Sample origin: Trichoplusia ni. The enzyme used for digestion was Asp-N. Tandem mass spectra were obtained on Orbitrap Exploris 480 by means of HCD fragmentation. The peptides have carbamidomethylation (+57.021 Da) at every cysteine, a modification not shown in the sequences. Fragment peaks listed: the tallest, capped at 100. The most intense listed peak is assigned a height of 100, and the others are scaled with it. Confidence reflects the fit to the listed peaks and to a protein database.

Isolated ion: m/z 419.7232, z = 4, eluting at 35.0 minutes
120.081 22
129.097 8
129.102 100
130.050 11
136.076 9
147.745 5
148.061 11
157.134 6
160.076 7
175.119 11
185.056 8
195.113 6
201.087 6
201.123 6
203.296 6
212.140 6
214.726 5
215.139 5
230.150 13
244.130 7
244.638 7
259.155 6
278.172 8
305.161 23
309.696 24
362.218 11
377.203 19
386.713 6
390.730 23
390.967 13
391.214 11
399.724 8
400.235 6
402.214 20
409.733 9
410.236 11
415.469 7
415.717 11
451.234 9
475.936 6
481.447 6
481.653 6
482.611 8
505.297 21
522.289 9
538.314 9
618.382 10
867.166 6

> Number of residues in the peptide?
Length: 14 residues.

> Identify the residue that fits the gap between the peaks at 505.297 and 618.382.
For a gap of 113.085, the match is leucine or isoleucine (L/I), with residue mass 113.084.

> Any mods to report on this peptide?
None to report.

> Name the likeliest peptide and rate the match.
DDKKEELAEIKTKE
Confidence: high
Other candidates: none found

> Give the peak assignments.
148.061: y1; 377.203: y3; 505.297: y4; 618.382: y5; 309.696: y5++; 409.733: y7++; 482.611: y12+++; 390.967: y13++++; 244.130: b4++; 130.050: y1-H2O; 244.638: y4-NH3++; 522.289: y9-NH3++; 415.469: parent-NH3++++; 391.214: y13++++ isotope; 415.717: parent-NH3++++ isotope